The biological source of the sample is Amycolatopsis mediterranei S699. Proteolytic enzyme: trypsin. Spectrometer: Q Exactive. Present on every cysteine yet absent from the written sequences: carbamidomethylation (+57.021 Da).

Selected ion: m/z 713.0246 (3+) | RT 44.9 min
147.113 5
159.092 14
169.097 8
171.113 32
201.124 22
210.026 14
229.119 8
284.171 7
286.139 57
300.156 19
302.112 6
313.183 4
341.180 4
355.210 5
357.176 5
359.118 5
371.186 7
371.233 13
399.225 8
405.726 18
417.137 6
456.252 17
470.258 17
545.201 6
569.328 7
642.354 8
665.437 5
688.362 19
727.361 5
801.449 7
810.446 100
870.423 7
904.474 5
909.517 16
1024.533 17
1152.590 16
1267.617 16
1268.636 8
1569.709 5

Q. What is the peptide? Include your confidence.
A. VADIAVDWDGADVPASVTAHK (99%)

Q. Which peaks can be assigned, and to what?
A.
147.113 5 y(1)
159.092 14 imm(W)
169.097 8 internal-PA
171.113 32 b(2)
201.124 22 internal-VT
210.026 14 none
229.119 8 internal-DI
284.171 7 y(2)
286.139 57 b(3)
300.156 19 internal-ADI
302.112 6 internal-DW
313.183 4 none
341.180 4 none
355.210 5 y(3)
357.176 5 none
359.118 5 internal-DGAD
371.186 7 none
371.233 13 none
399.225 8 b(4)
405.726 18 y(8)(2+)
417.137 6 internal-DWD
456.252 17 y(4)
470.258 17 b(5)
545.201 6 none
569.328 7 b(6)
642.354 8 y(6)
665.437 5 none
688.362 19 none
727.361 5 y(14)(2+)
801.449 7 none
810.446 100 y(8)
870.423 7 b(8)
904.474 5 none
909.517 16 y(9)
1024.533 17 y(10)
1152.590 16 y(12)
1267.617 16 y(13)
1268.636 8 none
1569.709 5 none

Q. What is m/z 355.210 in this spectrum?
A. The signal at m/z 355.210 corresponds to y(3), namely the last 3 residues (AHK), charge 1+.

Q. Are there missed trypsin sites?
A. Zero missed sites.